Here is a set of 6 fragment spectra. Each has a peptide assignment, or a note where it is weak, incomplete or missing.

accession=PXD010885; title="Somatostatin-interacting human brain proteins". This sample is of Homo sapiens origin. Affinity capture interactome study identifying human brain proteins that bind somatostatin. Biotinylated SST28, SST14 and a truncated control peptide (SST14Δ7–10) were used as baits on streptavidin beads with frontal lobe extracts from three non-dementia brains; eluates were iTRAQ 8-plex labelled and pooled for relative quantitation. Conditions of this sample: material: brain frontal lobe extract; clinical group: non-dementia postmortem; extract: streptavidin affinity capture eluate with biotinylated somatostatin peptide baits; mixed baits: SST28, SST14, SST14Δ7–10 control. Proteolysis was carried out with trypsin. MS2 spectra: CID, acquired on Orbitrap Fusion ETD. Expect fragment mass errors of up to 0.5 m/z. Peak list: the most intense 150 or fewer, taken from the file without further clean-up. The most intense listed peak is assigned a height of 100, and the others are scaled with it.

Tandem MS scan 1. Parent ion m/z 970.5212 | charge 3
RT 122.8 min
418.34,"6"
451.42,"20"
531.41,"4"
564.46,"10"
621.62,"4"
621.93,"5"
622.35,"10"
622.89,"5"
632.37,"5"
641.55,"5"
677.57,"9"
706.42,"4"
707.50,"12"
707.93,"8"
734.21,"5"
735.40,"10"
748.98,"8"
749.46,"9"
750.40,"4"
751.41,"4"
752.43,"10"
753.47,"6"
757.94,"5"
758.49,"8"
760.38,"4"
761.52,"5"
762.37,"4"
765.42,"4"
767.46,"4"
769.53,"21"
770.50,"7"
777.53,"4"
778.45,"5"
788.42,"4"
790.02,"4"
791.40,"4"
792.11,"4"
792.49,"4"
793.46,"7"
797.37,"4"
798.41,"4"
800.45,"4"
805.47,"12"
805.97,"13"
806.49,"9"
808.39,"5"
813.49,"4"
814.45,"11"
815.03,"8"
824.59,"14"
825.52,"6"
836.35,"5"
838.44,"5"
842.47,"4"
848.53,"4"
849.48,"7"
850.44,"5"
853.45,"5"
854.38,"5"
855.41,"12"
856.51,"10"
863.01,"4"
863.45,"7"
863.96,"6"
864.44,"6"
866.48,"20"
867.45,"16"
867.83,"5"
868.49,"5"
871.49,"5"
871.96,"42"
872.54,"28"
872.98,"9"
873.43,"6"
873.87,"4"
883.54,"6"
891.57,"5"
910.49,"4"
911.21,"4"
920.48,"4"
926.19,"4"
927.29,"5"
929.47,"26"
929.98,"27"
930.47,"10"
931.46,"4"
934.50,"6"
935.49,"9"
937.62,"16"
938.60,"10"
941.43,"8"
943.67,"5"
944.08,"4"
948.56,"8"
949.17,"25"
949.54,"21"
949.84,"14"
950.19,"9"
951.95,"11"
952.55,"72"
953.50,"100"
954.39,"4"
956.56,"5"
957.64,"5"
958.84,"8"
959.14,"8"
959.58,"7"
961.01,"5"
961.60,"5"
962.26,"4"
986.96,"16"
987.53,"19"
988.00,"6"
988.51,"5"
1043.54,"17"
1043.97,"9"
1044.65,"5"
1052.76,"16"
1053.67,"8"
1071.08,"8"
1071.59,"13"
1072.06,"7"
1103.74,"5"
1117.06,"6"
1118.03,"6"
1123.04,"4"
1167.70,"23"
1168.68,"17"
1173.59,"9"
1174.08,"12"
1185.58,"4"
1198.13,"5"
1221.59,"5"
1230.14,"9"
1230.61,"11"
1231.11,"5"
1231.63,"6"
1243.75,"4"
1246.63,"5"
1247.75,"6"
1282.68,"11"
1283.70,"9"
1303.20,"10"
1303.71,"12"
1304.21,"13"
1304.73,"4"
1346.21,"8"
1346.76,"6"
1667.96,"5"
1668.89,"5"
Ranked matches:
  [iTRAQ8plex]-IITHPNFN[Deamidated]GNTLDN[Deamidated]DIM[Oxidation]LIK[iTRAQ8plex] | 75%
  [iTRAQ8plex]-IITHPN[Deamidated]FNGNTLDN[Deamidated]DIM[Oxidation]LIK[iTRAQ8plex] | 10%
  [iTRAQ8plex]-IITHPNFNGN[Deamidated]TLDN[Deamidated]DIM[Oxidation]LIK[iTRAQ8plex] | 10%
The fragments leave the site open.
Matched peaks under the best match:
952.55	a6+
871.96	b13++
929.47	b14++
1167.70	y7+
769.53	b4+
451.42	y1+
866.48	b5+
1168.68	y7+ isotope
1043.54	b16++
986.96	b15++
1052.76	y6+
937.62	y5+
824.59	y4+
707.50	b10++
1282.68	y8+
814.45	b12++
1230.61	b19++
938.60	y5+ isotope
564.46	y2+
1283.70	y8+ isotope
677.57	y3+
1173.59	b18++
748.98	y10++ or b11-H2O++
1053.67	y6+ isotope
1071.08	y16++
770.50	b4+ isotope
825.52	y4+ isotope
418.34	b1+
1117.06	b17++
1667.96	y12+
1246.63	y19++
1668.89	y12+ isotope
757.94	b11++
531.41	b2+
848.53	b5-H2O+

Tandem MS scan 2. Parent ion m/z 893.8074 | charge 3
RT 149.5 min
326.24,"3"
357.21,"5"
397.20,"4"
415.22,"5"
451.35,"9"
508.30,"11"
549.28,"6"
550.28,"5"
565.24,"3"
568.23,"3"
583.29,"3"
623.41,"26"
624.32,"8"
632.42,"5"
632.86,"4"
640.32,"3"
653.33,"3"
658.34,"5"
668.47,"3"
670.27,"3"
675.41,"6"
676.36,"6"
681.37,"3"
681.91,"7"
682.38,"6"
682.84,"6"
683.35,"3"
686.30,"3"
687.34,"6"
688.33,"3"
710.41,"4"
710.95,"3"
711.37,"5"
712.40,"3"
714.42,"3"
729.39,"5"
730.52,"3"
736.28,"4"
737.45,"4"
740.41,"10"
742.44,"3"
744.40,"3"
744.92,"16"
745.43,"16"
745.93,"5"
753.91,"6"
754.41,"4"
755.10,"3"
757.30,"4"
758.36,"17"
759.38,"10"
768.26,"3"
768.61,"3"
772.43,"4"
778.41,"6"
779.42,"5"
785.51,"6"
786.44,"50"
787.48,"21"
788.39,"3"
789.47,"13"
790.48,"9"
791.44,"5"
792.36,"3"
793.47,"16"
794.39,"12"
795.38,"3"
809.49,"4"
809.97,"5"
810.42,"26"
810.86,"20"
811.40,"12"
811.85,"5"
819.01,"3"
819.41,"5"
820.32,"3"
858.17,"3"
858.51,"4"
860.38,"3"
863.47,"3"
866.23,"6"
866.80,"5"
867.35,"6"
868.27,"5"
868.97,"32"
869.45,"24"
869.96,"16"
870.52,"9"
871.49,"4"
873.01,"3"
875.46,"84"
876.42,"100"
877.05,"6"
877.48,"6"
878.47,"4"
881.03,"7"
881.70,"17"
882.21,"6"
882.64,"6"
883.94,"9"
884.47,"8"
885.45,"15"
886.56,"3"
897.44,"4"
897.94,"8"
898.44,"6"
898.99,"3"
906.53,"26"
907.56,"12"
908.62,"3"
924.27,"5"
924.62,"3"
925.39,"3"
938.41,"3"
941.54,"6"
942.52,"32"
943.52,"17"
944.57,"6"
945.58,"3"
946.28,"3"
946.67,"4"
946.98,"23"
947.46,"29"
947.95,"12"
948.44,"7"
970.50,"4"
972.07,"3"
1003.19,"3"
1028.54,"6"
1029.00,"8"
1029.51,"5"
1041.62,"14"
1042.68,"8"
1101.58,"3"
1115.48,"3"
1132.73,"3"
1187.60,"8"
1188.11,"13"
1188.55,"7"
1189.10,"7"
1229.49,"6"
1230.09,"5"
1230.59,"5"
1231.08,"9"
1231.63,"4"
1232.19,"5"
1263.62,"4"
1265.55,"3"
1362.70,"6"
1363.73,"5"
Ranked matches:
  [iTRAQ8plex]-DM[Oxidation]IILPEMVGSMVGVYN[Deamidated]GK[iTRAQ8plex] isolated at M+1 | 90%
Matched peaks:
786.44	y4+
868.97	b13++
942.52	y6+
947.46	b15++
623.41	y3+
810.42	b12-H2O++
906.53	b5+
787.48	y4+ isotope
793.47	b4+
744.92	b11-H2O++
885.45	y5+
1041.62	y7+
907.56	b5+ isotope
508.30	y2+
451.35	y1+
624.32	y3+ isotope
897.94	b14++
1042.68	y7+ isotope
1362.70	b9+
549.28	b2-H2O+
1363.73	b9+ isotope
1263.62	b8+
886.56	y5+ isotope

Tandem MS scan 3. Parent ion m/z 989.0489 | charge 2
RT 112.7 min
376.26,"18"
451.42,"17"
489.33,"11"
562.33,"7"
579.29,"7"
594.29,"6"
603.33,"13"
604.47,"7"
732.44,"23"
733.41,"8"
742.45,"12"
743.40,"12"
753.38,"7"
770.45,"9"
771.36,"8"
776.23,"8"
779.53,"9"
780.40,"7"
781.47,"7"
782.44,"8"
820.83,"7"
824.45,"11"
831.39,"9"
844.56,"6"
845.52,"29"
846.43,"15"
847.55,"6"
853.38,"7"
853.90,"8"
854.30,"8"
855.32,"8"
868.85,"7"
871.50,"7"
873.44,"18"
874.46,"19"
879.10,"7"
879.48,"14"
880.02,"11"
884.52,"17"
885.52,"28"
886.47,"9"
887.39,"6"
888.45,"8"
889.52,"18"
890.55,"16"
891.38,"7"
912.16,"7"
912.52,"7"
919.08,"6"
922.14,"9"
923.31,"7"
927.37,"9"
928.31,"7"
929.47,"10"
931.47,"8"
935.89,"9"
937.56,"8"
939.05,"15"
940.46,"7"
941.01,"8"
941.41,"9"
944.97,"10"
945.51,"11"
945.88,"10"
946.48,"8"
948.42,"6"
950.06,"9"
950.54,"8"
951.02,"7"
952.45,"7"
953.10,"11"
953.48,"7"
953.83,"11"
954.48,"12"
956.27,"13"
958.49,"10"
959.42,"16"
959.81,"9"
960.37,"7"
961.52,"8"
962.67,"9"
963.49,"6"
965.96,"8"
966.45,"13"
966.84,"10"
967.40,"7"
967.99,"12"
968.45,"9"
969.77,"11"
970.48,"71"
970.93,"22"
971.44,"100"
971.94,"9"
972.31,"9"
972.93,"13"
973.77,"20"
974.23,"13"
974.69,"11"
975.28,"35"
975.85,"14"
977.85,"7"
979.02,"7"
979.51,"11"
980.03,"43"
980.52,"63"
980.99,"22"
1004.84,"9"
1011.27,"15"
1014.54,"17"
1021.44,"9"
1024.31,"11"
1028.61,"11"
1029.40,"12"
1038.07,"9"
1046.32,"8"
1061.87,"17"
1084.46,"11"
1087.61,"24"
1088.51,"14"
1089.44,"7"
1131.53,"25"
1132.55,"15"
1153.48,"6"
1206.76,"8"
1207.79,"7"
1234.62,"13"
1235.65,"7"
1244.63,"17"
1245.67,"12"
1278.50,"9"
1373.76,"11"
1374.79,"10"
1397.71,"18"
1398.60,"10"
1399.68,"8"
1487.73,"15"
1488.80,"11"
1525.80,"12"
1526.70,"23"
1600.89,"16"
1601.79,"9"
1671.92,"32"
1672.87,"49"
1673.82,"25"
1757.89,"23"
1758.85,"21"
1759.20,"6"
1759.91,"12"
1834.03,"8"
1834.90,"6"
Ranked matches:
  [iTRAQ8plex]-ALNEINQFYQ[Deamidated]K[iTRAQ8plex] | 60%
  [iTRAQ8plex]-ALNEINQFYQK[iTRAQ8plex] isolated at M+1 | 40%
Matched peaks under the best match:
980.52	precursor-H2O++
845.52	b5+
1087.61	b7+
732.44	b4+
1526.70	b10+
873.44	y4-NH3+
376.26	b1+
1397.71	b9+
451.42	y1+
890.55	y4+
1132.55	y6+
846.43	b5+ isotope
1088.51	b7+ isotope
603.33	b3+
1234.62	b8+
743.40	y3+
1245.67	y7+
1488.80	y9+
489.33	b2+
1398.60	b9+ isotope
733.41	b4+ isotope
891.38	y4+ isotope
562.33	y2-H2O+
1235.65	b8+ isotope
604.47	b3+ isotope

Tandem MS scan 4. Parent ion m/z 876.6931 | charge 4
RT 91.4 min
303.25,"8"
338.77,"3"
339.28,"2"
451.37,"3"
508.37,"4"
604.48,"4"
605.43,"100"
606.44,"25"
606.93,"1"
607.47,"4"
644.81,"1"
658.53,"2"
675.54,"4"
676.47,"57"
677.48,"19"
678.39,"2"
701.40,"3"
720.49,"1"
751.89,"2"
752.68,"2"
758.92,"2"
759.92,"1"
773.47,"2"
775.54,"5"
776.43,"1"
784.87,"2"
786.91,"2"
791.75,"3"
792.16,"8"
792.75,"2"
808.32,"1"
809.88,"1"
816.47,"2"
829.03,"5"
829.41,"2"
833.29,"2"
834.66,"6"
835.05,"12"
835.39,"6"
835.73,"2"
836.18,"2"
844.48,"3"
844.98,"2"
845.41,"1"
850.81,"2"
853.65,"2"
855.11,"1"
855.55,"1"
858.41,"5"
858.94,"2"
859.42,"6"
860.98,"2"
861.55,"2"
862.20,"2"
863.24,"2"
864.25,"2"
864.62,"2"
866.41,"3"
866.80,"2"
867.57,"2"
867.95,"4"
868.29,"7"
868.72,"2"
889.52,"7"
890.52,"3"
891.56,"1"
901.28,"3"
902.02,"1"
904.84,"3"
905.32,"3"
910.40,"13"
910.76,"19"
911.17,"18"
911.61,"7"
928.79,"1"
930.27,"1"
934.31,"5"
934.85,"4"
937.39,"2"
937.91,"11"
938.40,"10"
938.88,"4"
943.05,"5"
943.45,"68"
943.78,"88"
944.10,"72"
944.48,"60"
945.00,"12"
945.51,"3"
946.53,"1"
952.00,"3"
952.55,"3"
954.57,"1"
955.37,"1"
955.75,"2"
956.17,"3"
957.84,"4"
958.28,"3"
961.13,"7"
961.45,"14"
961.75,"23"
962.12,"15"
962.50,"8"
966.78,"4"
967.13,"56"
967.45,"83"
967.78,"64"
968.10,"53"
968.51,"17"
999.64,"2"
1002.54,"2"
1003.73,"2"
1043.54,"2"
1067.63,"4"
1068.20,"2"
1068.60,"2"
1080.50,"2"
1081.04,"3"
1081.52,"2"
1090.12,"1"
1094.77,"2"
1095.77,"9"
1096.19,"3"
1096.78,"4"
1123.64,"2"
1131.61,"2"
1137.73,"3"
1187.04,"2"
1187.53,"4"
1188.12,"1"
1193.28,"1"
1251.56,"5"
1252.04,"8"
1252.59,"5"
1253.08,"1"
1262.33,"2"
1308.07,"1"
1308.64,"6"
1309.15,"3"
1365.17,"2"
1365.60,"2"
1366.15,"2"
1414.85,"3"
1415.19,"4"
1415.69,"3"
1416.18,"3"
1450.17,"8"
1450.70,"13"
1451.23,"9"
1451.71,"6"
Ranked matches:
  NHK[iTRAQ8plex]EEMSQLTGQNSGDVNVEINVAPGK[iTRAQ8plex] | 90%
Matched peaks:
605.43	y3+
943.78	b23+++
967.45	b24+++
676.47	y4+
606.44	y3+ isotope
677.48	y4+ isotope
910.76	b22+++
1450.70	b24++
835.05	b20+++
792.16	b19+++
889.52	y6+
775.54	y5+
508.37	y2+
890.52	y6+ isotope
451.37	y1+
1137.73	b18++
1414.85	b23++
1131.61	y8+
1002.54	y7+
776.43	y5+ isotope

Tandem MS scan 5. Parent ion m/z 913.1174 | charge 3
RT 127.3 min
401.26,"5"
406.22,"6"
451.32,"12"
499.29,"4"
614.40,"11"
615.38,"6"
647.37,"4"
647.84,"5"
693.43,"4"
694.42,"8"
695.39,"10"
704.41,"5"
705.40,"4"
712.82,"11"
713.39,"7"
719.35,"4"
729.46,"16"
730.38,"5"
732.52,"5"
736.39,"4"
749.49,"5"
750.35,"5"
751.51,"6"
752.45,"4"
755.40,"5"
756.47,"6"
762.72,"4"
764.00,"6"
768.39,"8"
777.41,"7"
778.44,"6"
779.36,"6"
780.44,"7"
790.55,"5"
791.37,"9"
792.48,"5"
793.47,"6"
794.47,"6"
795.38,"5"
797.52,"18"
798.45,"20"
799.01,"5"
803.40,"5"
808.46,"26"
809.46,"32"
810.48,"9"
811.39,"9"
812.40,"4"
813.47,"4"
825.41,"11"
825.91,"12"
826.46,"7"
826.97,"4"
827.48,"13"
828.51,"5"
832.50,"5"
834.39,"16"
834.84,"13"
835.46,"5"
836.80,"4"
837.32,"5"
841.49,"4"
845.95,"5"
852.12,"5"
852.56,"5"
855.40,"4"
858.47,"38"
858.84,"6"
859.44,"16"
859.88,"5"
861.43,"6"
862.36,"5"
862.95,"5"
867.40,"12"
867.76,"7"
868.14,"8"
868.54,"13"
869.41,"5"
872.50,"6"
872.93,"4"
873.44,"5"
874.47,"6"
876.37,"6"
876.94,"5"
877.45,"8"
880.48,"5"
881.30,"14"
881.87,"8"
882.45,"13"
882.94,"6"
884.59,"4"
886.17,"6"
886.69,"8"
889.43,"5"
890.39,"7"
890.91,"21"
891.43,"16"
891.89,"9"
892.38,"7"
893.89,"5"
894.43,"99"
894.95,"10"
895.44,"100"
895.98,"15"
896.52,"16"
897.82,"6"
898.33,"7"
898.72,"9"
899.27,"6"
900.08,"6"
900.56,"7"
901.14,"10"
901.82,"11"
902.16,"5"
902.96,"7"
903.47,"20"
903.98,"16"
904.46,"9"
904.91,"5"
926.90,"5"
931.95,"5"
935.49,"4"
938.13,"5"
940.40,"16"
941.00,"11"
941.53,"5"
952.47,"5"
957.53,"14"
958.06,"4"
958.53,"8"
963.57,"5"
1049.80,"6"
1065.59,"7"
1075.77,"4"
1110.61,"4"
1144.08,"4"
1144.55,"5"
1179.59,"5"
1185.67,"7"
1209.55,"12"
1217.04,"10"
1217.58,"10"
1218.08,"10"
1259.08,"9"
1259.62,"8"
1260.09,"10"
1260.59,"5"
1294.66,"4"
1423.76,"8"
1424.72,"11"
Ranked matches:
  [iTRAQ8plex]-TSQN[Deamidated]SELNNMQDLVEDYK[iTRAQ8plex] | 50%
  [iTRAQ8plex]-TSQ[Deamidated]NSELNNMQDLVEDYK[iTRAQ8plex] | 25%
  [iTRAQ8plex]-TSQNSELNN[Deamidated]MQDLVEDYK[iTRAQ8plex] | 10%
  [iTRAQ8plex]-TSQNSELN[Deamidated]NMQDLVEDYK[iTRAQ8plex] | 5%
The fragments leave the site open.
Matched peaks under the best match:
858.47	y4+
890.91	b13++
834.39	b12++
940.40	b14++ or y5-NH3+
729.46	y3+
957.53	y5+
451.32	y1+
1424.72	b10+
614.40	y2+
825.41	b12-H2O++
712.82	b10++
1065.59	b7+
1185.67	y7+
406.22	b1+
730.38	y3+ isotope
952.47	b6+
1179.59	b8+
736.39	b4+

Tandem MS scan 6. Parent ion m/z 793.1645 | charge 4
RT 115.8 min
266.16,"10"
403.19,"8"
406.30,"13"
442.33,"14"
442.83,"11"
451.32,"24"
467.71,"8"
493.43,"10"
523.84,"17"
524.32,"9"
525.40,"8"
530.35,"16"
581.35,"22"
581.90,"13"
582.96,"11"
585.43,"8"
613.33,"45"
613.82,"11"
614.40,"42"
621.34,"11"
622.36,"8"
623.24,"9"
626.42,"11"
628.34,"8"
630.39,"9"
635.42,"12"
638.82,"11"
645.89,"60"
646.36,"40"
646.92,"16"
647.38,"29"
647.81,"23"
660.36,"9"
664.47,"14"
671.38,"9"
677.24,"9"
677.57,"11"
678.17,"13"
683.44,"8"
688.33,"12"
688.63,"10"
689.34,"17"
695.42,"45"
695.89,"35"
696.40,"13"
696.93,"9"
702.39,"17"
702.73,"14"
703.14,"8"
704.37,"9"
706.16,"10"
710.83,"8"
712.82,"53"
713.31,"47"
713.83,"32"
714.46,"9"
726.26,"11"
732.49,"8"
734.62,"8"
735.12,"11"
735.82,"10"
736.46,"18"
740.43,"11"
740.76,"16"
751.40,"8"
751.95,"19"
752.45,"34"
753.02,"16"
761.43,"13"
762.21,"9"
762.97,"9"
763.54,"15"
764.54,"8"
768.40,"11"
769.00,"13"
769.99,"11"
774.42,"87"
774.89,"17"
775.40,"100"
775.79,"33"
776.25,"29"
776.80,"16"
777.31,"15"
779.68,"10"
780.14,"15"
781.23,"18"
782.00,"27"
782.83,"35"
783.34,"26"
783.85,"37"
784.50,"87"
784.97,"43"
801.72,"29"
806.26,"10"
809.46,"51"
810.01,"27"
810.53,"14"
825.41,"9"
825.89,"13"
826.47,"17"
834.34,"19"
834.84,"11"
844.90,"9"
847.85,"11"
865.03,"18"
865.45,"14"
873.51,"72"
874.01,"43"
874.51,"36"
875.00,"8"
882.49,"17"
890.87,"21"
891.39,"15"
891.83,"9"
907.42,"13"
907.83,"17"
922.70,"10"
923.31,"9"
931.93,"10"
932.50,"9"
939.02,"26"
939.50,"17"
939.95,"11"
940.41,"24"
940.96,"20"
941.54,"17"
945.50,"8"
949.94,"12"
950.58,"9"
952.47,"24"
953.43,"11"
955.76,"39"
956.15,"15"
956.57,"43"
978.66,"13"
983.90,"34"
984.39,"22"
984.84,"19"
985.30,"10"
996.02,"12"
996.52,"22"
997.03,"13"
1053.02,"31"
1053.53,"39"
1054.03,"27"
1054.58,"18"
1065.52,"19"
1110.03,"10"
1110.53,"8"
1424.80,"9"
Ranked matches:
  [iTRAQ8plex]-TSQN[Deamidated]SELNNMQDLVEDYK[iTRAQ8plex]K[iTRAQ8plex] | 60%
  [iTRAQ8plex]-TSQ[Deamidated]NSELNNMQDLVEDYK[iTRAQ8plex]K[iTRAQ8plex] | 35%
The fragments leave the site open.
Matched peaks under the best match:
873.51	y9++
645.89	y5++
712.82	b10++
809.46	y8++
695.42	y6++
1053.02	y12++
939.02	y10++
451.32	y1+
940.41	b14++
952.47	b6+
890.87	b13++
1065.52	b7+
834.34	b12++
736.46	b4+
406.30	b1+
996.02	y11++ or b15-H2O++
953.43	b6+ isotope
621.34	b3+
493.43	b2+
1424.80	b10+